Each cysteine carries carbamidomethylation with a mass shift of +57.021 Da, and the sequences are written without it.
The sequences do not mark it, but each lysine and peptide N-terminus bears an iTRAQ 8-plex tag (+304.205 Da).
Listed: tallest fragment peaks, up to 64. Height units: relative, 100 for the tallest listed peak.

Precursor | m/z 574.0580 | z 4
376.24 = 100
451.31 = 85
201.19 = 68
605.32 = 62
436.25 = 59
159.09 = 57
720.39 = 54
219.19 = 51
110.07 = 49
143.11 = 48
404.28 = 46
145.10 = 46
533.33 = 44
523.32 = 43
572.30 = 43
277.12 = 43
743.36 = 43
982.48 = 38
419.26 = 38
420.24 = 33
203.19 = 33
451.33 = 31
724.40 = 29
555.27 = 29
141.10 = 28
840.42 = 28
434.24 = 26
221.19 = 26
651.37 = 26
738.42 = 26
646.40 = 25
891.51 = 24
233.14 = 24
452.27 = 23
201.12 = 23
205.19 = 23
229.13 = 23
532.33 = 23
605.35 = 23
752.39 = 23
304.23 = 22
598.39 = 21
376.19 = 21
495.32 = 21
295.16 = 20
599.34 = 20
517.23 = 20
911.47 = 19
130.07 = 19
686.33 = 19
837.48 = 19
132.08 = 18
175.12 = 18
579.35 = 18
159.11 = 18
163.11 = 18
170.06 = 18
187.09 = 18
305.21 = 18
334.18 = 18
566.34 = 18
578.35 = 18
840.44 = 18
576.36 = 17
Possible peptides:
- AFQSVFEVVAAPGNPYHR (prob. 0.99)
Formula: C99[13C]7H157N28[15N]O28
Theoretical neutral mass: 2292.1958 Da
Precursor mass error: +3.1 ppm
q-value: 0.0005
Organism: Felis catus
Measured neutral mass: 2292.203 Da
Fragment matches:
376.24 = 100 b1
451.31 = 85 ?
201.19 = 68 ?
605.32 = 62 ?
436.25 = 59 ?
159.09 = 57 ?
720.39 = 54 b4-18
219.19 = 51 ?
110.07 = 49 immonium H
143.11 = 48 ?
404.28 = 46 ?
145.10 = 46 ?
533.33 = 44 ?
523.32 = 43 b2
572.30 = 43 y4
277.12 = 43 ?
743.36 = 43 y6
982.48 = 38 y9
419.26 = 38 ?
420.24 = 33 ?
203.19 = 33 ?
451.33 = 31 ?
724.40 = 29 ?
555.27 = 29 y4-17
141.10 = 28 ?
840.42 = 28 y7
434.24 = 26 ?
221.19 = 26 ?
651.37 = 26 b3
738.42 = 26 b4
646.40 = 25 ?
891.51 = 24 ?
233.14 = 24 ?
452.27 = 23 ?
201.12 = 23 ?
205.19 = 23 ?
229.13 = 23 ?
532.33 = 23 ?
605.35 = 23 ?
752.39 = 23 ?
304.23 = 22 ?
598.39 = 21 ?
376.19 = 21 ?
495.32 = 21 a2
295.16 = 20 ?
599.34 = 20 ?
517.23 = 20 ?
911.47 = 19 y8
130.07 = 19 ?
686.33 = 19 y5
837.48 = 19 b5
132.08 = 18 ?
175.12 = 18 y1
579.35 = 18 ?
159.11 = 18 ?
163.11 = 18 ?
170.06 = 18 ?
187.09 = 18 ?
305.21 = 18 ?
334.18 = 18 ?
566.34 = 18 ?
578.35 = 18 ?
840.44 = 18 ?
576.36 = 17 ?

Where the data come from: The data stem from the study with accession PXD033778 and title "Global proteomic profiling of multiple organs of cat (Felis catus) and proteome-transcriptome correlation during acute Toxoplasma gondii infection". The sample was prepared from Felis catus. Recorded for this sample: time: 7 days post-infection. The protease used was trypsin. Mass spectrometer used: TripleTOF 5600.